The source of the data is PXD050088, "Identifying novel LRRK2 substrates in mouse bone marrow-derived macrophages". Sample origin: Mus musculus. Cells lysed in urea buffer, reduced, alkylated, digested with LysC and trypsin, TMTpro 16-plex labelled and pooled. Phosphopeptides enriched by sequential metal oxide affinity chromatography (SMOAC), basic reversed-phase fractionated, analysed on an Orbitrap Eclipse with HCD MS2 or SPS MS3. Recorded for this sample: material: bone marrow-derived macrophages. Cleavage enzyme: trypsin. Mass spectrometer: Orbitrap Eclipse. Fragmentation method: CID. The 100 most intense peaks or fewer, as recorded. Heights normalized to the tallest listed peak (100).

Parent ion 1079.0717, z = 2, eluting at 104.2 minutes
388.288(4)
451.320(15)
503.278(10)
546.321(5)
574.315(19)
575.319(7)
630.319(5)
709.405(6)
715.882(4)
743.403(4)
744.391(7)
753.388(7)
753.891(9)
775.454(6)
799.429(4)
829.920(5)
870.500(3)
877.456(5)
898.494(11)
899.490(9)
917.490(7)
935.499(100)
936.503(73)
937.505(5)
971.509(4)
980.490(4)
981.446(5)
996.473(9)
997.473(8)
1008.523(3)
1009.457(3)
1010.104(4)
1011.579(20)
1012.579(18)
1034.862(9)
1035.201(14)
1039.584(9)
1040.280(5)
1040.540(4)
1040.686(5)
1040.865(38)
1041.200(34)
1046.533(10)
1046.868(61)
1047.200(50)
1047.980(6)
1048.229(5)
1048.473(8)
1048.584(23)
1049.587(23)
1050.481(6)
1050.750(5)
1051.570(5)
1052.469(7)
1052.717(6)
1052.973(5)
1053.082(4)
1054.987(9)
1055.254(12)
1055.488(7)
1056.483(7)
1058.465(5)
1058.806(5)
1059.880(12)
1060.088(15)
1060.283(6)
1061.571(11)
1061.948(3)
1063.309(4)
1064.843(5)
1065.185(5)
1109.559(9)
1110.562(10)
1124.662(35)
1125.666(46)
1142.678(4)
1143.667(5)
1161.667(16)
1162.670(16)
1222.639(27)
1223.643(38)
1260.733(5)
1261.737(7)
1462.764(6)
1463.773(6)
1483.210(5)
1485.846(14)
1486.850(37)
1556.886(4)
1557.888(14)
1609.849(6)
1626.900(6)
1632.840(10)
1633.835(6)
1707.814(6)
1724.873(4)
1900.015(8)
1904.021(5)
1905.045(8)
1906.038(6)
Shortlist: {"(tmtpro)-ES(ph)APQVLLPEEEK(tmtpro)": "99%"}
Formula: C80[13C]14H156N17[15N]4O33P
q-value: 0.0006
Protein match: Rho guanine nucleotide exchange factor 7 (Arhgef7, Q9ES28)
Taxon: Mus musculus
Observed mass: 2156.129 Da
Order not fixed by the main ion series: E1-S2, P4-Q5, P9-E10
Peak labels:
y1	451.320
b2-H3PO4	503.278
b3-H3PO4	574.315
b3-H3PO4+i	575.319
y3	709.405
b5-H3PO4	799.429
b6-H3PO4	898.494
b6-H3PO4+i	899.490
y5-H2O	917.490
y5	935.499
y5+i	936.503
y5+2i	937.505
b6	996.473
b6+i	997.473
b7-H3PO4	1011.579
b7-H3PO4+i	1012.579
y6	1048.584
y6+i	1049.587
b7	1109.559
b7+i	1110.562
b8-H3PO4	1124.662
b8-H3PO4+i	1125.666
y7-H2O	1143.667
y7	1161.667
y7+i	1162.670
b8	1222.639
b8+i	1223.643
y8	1260.733
y8+i	1261.737
y10	1485.846
y11	1556.886